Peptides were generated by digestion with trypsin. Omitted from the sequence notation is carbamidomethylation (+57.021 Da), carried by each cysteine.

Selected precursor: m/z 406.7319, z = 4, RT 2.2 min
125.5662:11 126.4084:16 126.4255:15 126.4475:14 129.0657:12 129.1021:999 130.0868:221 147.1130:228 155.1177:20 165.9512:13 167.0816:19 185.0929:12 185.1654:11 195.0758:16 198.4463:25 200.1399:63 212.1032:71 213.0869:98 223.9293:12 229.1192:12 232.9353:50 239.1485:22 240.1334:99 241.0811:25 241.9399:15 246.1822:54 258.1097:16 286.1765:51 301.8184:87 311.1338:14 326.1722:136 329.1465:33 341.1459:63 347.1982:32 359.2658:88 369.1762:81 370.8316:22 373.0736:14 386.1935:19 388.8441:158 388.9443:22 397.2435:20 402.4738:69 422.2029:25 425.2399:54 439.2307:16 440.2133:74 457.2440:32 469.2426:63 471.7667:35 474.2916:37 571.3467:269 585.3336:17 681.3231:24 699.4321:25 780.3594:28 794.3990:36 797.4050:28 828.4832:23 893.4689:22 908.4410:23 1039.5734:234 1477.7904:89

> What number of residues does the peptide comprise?
14 amino acid residues.

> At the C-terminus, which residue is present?
K (lysine).

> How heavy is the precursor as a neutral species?
1622.898 Da, where the mass equals 4 times (m/z − 1.00728).

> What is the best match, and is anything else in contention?
KQEAKPNEKPDLVK (confident, 99%)

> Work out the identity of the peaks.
{"147.1130": "y(1) +K", "246.1822": "y(2) +V", "359.2658": "y(3) +L", "474.2916": "y(4) +D", "571.3467": "y(5) +P", "286.1765": "y(5)^2", "699.4321": "y(6) +K", "828.4832": "y(7) +E", "471.7667": "y(8)^2 +N", "1039.5734": "y(9) +P", "347.1982": "y(9)^3", "457.2440": "b(4)", "585.3336": "b(5) +K", "1477.7904": "b(13)", "129.1021": "y(1)-H2O", "130.0868": "y(1)-NH3", "239.1485": "b(2)-H2O", "240.1334": "b(2)-NH3", "369.1762": "b(3)-NH3", "185.0929": "b(3)-NH3^2", "439.2307": "b(4)-H2O", "440.2133": "b(4)-NH3", "908.4410": "b(8)-NH3", "402.4738": "precursor-NH3^4", "200.1399": "internal AK", "212.1032": "internal PN", "213.0869": "internal PD", "229.1192": "internal DL", "258.1097": "internal QE", "311.1338": "internal QEA-H2O", "326.1722": "internal PDL", "329.1465": "internal QEA", "341.1459": "internal PNE", "425.2399": "internal PDLV", "469.2426": "internal KPNE", "681.3231": "internal PNEKPD"}

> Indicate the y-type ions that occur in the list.
y1, y2, y3, y4, y5, y6, y7, y8 and y9.

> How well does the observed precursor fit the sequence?
The mass error is -0.4 ppm, as the calculated m/z is 406.7321.

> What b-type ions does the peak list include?
b4, b5 and b13.